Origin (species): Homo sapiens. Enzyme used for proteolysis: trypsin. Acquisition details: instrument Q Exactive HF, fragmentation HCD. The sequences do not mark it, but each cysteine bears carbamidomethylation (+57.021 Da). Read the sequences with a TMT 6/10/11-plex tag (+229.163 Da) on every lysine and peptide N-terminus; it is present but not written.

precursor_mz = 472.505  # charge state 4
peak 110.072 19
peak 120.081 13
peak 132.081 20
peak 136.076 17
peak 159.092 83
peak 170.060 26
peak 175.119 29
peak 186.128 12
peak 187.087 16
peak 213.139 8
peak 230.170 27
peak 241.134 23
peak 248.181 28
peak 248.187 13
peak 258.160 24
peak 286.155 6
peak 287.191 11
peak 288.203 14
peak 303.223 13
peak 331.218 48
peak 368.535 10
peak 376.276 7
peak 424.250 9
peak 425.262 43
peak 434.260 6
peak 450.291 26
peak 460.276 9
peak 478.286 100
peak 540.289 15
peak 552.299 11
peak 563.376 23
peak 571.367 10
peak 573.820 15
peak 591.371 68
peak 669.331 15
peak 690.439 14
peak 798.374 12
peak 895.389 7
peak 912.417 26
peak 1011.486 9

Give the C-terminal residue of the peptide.
R (arginine).

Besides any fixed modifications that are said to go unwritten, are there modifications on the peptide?
No, nothing to report.

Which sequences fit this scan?
TFLVWVNEEDHLR (0.99)

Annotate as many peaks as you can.
mz,ion
175.119,y1
288.203,y2
425.262,y3
540.289,y4
669.331,y5
798.374,y6
912.417,y7
1011.486,y8
331.218,b1
478.286,b2
591.371,b3
690.439,b4
895.389,y7-NH3
460.276,b2-H2O
303.223,a1
450.291,a2
563.376,a3
258.160,internal VW-CO
286.155,internal VW
110.072,imm H
120.081,imm F
159.092,imm W
230.170,cleaved tag

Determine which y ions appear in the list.
y1, y2, y3, y4, y5, y6, y7 and y8.

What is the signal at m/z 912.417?
At m/z 912.417 the ion is y7, which denotes the last 7 residues (NEEDHLR), charge 1+.

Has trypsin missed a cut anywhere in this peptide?
None were missed.